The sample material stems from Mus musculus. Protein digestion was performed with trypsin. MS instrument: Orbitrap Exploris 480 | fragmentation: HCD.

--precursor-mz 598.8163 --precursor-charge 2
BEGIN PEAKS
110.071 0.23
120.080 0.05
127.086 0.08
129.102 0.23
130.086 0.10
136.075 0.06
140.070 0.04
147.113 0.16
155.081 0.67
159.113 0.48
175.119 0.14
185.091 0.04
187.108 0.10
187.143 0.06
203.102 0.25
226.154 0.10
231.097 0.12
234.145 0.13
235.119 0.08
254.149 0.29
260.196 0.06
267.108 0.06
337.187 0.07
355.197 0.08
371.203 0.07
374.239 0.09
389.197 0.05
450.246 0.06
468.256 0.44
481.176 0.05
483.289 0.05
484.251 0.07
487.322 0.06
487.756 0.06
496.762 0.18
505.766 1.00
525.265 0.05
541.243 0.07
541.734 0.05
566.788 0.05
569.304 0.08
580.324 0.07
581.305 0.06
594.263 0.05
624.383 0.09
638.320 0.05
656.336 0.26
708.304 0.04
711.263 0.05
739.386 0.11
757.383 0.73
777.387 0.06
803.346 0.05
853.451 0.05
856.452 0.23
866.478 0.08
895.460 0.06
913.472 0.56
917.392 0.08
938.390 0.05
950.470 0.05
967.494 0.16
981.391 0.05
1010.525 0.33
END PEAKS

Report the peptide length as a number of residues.
It has 12 residues.

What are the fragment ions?
y1 = 147.113, y2 = 234.145, y3 = 371.203, y4 = 468.256, y5 = 569.304, y6 = 656.336, y7 = 757.383, y8 = 856.452, y9 = 913.472, y10 = 1010.525, y10^2 = 505.766, b2 = 187.108, y1-18 = 129.102, y1-17 = 130.086, y4-18 = 450.246, y6-18 = 638.320, y9-18 = 895.460, y10-18^2 = 496.762, a2 = 159.113, internal PG-28 = 127.086, internal PG = 155.081, internal PH = 235.119, internal VPG = 254.149, internal PGVT = 355.197, imm. H = 110.071

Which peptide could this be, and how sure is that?
1. SVPGVTSTPHSK [confident, 99%]
Probably mixed in: TENNDHINLK (2+, m/z 599.30): b2 = 231.097, y2 = 260.196, y3 = 374.239, y4 = 487.322, y5 = 624.383, b6 = 711.263, y7 = 853.451, b8 = 938.390, y8 = 967.494